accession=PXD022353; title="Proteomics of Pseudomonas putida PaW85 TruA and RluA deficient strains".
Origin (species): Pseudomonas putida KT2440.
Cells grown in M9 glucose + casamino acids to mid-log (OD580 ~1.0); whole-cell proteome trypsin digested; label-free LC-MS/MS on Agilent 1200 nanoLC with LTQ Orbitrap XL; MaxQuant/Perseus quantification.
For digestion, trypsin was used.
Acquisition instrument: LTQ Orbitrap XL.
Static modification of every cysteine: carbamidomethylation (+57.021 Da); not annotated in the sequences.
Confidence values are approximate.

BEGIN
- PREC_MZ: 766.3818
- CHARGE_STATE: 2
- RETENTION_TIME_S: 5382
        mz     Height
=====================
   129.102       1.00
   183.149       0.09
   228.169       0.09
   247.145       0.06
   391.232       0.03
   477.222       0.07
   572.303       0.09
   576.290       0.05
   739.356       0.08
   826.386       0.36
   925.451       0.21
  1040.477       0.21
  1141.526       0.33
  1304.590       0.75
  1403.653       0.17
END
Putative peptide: KVYTDVSYVACAR 99%
Formula: C67H106N18O21S
Theoretical neutral mass: 1530.7501 Da
Precursor mass error: -0.7 ppm
Intensity explained: 66%
Bond coverage: 9 of 12
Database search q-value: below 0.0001
Protein: Bifunctional protein PutA (putA, Q88D80)
Residues: 457-469
Observed mass: 1530.749 Da
Order taken from the database: A10-R13
Matched peaks: 1304.59 [y11+] | 826.39 [y7+] | 1141.53 [y10+] | 1040.48 [y9+] | 925.45 [y8+] | 1403.65 [y12+] | 228.17 [b2+] | 739.36 [y6+] | 477.22 [y4+] | 576.29 [y5+] | 391.23 [b3+]